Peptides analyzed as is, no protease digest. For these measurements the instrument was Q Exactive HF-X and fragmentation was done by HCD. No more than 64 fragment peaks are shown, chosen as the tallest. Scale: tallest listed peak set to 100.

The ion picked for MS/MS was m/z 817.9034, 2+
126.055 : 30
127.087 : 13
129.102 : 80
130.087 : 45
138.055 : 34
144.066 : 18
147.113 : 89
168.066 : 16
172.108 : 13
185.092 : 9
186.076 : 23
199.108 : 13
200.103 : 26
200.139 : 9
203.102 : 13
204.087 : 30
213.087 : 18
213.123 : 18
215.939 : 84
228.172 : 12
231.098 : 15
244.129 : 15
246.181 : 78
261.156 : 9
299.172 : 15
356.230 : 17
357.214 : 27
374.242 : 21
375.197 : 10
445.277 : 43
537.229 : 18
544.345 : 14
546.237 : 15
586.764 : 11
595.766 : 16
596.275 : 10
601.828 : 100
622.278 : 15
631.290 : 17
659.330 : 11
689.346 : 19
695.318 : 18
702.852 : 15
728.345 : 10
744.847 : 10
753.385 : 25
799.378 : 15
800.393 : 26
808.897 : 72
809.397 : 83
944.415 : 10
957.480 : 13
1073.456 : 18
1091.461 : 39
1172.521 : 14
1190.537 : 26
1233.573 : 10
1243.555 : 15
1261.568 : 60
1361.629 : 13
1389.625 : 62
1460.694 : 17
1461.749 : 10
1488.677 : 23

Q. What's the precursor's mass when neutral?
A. 1633.792 Da, which is the difference m/z − 1.00728 multiplied by 2.

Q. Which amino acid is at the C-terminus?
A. K, that is, lysine.

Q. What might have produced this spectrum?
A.
1) ETSDGTSRQEVAQVK, high

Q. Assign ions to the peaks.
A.
ion	m/z
y1	147.113
y2	246.181
y3	374.242
y4	445.277
y5	544.345
y11²⁺	601.828
y12²⁺	659.330
y13²⁺	702.852
y14²⁺	753.385
b2	231.098
b10	1091.461
b10²⁺	546.237
b11	1190.537
b11²⁺	595.766
b12	1261.568
b12²⁺	631.290
b13	1389.625
b13²⁺	695.318
b14	1488.677
b14²⁺	744.847
y1-H2O	129.102
y1-NH3	130.087
y2-H2O	228.172
y3-H2O	356.230
y3-NH3	357.214
b2-H2O	213.087
b9-H2O	944.415
b10-H2O	1073.456
b10-H2O²⁺	537.229
b11-H2O	1172.521
b11-H2O²⁺	586.764
b12-H2O	1243.555
b12-H2O²⁺	622.278
a2	203.102
a12	1233.573
a13	1361.629
a14	1460.694
p-H2O²⁺	808.897
p-NH3²⁺	809.397
internal AQ-CO	172.108
internal AQ	200.103
internal VAQ	299.172

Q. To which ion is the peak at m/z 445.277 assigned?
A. The peak at m/z 445.277 is the ion y4, which here means the last 4 residues (AQVK), charge 1+.

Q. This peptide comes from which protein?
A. Uncharacterized protein (HERILL_LOCUS6162, A0A7R8ULQ9), residues 45 to 59.

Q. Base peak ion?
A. m/z 601.828, ion y11²⁺, the last 11 residues (GTSRQEVAQVK), charge 2+.

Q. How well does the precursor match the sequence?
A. From the calculated m/z, 817.9026, an error of +0.9 ppm follows.